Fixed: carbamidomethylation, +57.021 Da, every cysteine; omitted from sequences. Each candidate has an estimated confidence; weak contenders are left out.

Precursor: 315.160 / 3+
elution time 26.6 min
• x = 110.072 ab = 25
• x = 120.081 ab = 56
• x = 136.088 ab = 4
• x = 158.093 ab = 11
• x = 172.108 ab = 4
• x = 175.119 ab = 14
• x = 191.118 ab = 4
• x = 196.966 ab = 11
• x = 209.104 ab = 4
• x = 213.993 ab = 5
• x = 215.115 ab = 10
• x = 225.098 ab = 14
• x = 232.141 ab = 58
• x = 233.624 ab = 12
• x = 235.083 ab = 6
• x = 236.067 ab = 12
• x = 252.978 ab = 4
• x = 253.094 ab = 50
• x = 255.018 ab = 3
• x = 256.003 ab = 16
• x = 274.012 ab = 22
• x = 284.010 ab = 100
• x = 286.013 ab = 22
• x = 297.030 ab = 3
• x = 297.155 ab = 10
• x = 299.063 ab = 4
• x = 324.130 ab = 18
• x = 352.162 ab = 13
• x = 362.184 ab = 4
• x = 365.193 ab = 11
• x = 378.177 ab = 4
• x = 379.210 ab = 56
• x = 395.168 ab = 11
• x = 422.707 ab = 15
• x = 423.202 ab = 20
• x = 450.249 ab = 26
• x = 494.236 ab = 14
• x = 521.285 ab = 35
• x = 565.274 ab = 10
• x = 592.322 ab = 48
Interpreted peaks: {"175.119": "y1", "232.141": "y2", "379.210": "y3", "450.249": "y4", "521.285": "y5", "592.322": "y6", "365.193": "y7^2", "422.707": "y8^2", "352.162": "b3", "423.202": "b4", "494.236": "b5", "565.274": "b6", "158.093": "y1-NH3", "215.115": "y2-NH3", "362.184": "y3-NH3", "209.104": "int(HA)", "225.098": "int(DH-CO)", "253.094": "int(DH)", "324.130": "int(DHA)", "395.168": "int(DHAA)", "110.072": "imm. H", "120.081": "imm. F"}
Peptide matches:
  VDHAAAFGR, fairly confident
PTMs: none
Molecular formula: C41H62N14O12
Cleavages seen: 8 of 8
Species: Homo sapiens
Stretches of unproven order: none

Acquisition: The sample derives from Homo sapiens. The experiment used HCD for fragmentation.